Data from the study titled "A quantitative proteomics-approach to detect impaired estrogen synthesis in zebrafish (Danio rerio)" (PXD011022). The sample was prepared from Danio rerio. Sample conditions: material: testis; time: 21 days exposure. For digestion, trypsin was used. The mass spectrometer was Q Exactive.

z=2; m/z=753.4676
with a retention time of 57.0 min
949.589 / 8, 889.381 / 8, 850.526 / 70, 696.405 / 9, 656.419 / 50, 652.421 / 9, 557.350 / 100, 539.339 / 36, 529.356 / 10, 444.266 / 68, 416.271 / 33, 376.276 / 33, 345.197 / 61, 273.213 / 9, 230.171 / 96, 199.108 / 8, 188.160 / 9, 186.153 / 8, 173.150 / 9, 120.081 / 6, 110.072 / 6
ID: [TMT6plex]-DVLVPTIYK[TMT6plex]
ID confidence: 99%
Close rivals: none
Formula: C66[13C]8H122N12[15N]2O18 | Monoisotopic mass: 1504.9271 Da | Error: -4.3 ppm | Explained intensity: 90% | Neutral mass: 1504.921 Da | Residues whose order the peaks leave open: P5-T6
Marked peaks: b3 557.350 | intact tag 230.171 | y5 850.526 | b2 444.266 | b1 345.197 | b4 656.419 | y2 539.339 | y1 376.276 | a2 416.271 | a3 529.356 | y3 652.421 | int(PT) 199.108 | y6 949.589